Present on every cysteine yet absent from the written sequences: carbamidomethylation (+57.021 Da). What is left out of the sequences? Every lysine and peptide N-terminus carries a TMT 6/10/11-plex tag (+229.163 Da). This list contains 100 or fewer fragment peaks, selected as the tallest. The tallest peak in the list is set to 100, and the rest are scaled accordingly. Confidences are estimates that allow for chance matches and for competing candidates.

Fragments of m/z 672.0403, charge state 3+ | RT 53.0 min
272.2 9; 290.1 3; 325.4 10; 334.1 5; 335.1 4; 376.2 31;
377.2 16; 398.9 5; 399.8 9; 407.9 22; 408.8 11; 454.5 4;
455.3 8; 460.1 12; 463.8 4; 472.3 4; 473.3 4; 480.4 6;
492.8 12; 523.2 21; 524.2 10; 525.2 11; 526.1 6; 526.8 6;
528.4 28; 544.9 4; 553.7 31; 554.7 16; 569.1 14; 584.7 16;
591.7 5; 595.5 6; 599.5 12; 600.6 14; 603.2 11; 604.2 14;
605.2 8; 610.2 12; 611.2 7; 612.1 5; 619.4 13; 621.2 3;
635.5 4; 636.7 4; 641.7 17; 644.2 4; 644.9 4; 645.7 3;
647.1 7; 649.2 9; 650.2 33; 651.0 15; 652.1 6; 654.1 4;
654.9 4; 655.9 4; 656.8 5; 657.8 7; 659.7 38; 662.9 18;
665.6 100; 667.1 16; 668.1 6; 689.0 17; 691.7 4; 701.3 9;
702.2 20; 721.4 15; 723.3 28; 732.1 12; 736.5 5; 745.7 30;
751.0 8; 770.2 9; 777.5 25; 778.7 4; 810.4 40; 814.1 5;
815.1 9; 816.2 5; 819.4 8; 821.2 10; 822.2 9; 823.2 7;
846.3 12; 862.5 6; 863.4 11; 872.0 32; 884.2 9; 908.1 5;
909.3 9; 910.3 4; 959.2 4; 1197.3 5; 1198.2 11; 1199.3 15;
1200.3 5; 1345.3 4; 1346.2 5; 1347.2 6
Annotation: 272.2 is y2; 455.3 is y4-NH3; 472.3 is y4; 480.4 is y8++; 492.8 is b6++; 528.4 is b7++; 569.1 is y5; 641.7 is b9++; 723.3 is b10++; 846.3 is y7; 872.0 is b13++
Top hit: HNIYVQAINYPTVPR 95%
Modified residues: only the fixed ones; Mass error: -0.4 ppm; Cleavages seen: 7 of 14; Measured neutral mass: 2013.099 Da; Order not shown by the fragments: H1-Q6, T12-V13, P14-R15

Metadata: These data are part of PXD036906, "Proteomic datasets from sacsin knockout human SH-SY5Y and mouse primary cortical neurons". The analysed material came from Mus musculus. Proteins were cut into peptides with trypsin. The fragments were produced by CID. Fragments were measured at unit resolution, so match them within 0.5 m/z.